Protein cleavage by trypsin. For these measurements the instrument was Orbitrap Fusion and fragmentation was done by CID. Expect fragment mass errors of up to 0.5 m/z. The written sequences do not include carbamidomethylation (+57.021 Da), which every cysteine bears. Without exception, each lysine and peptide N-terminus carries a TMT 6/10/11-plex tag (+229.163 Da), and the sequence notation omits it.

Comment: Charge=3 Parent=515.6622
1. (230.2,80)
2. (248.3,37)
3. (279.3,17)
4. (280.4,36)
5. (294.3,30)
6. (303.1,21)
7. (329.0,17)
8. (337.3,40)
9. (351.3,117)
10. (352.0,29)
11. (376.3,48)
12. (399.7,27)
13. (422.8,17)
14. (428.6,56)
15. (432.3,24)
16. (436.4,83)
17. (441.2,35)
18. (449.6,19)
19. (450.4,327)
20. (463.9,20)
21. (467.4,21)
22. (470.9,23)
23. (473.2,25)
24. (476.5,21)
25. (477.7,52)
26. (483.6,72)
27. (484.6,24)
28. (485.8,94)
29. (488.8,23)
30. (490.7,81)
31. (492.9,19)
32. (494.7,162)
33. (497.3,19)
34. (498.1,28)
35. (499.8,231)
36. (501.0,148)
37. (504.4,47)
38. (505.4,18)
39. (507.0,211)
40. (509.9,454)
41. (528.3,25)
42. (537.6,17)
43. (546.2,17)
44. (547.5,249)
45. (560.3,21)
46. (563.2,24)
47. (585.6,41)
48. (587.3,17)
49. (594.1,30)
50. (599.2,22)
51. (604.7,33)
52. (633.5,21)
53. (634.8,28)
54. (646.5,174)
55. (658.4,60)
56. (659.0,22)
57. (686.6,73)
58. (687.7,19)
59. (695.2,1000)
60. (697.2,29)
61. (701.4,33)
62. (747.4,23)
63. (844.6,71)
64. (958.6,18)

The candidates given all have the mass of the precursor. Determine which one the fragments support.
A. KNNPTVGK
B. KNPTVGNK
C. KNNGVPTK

Candidate B. In terms of matched b and y ions, the counts are 11 for A, 17 for B and 13 for C.

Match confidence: 99%
Annotated peaks: 351.3 (b2++), 450.4 (b4++), 499.8 (b5++), 509.9 (precursor-H2O+++), 547.5 (y3), 585.6 (b7++), 646.5 (y4), 844.6 (y6)